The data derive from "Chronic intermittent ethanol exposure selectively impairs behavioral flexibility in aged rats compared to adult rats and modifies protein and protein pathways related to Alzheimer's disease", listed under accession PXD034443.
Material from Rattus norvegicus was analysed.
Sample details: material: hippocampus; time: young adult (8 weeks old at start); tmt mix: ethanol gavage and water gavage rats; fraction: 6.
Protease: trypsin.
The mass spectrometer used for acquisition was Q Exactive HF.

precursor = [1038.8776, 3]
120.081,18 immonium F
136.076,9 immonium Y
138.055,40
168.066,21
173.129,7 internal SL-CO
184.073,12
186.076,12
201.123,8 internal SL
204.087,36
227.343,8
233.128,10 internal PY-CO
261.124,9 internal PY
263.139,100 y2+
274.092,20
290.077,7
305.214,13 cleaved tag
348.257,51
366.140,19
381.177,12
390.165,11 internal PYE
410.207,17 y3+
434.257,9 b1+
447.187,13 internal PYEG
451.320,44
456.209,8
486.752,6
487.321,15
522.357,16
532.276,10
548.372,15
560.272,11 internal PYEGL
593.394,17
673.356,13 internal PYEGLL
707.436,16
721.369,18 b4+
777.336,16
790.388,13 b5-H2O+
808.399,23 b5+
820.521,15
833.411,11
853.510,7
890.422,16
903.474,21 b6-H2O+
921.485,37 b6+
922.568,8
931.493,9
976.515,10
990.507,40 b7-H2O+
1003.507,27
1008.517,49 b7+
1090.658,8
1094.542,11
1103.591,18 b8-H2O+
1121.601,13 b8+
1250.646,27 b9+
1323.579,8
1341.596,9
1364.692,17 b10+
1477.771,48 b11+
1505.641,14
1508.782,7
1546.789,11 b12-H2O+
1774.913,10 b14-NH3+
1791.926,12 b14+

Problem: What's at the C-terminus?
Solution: The residue is phenylalanine (F).

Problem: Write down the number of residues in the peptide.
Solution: Its length is 25 residues.

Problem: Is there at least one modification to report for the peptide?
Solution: Yes, the peptide carries a TMTpro tag on the N-terminus.

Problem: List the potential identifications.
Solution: (tmtpro)-EEGTSLSLENLSLNPYEGLLLQFPF
Confidence in the match: 0.99
Competing matches: none in contention

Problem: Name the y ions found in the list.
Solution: y2 and y3.

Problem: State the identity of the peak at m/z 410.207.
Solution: The peak at m/z 410.207 belongs to y3+, i.e. the last 3 residues (FPF), charge 1+.